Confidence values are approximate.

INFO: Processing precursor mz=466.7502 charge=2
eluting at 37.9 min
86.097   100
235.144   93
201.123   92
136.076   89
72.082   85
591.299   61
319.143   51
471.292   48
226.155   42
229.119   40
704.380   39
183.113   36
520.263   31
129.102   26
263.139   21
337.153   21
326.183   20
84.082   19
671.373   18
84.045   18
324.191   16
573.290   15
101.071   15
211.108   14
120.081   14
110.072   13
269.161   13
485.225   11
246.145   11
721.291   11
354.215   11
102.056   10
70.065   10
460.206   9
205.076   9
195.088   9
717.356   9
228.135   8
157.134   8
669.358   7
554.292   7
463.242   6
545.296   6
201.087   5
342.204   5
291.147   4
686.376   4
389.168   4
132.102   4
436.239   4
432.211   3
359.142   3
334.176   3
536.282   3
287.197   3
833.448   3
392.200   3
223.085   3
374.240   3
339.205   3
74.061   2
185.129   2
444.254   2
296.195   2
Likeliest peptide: EVLAGHGHL
Confidence: confident
Molecular formula: C41H65N13O12 | Mass error: -1.8 ppm | Explained intensity: 47% | From protein: Fatty acid synthase (FASN, P49327) | Protein positions: 1244-1252 | Observed mass: 931.486 Da | Residues whose order the peaks leave open: E1-V2
Marked peaks: imm V 72.082 | imm E-H2O 84.045 | imm L/I 86.097 | a1 102.056 | imm H 110.072 | y1 132.102 | int. LA-CO 157.134 | int. LA 185.129 | int. GH 195.088 | a2 201.123 | b2-H2O 211.108 | b2 229.119 | y2 269.161 | b3-H2O 324.191 | y3 326.183 | b3 342.204 | int. GHGH 389.168 | b8-H2O++ 392.200 | y4 463.242 | y5 520.263 | y6 591.299 | y7 704.380

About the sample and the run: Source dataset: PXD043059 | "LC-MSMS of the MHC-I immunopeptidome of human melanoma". The sample was prepared from Homo sapiens. Recorded for this sample: extract: MHC class I immunoprecipitated peptides. These are peptides measured without any protease digest. The mass spectrometer was orbitrap.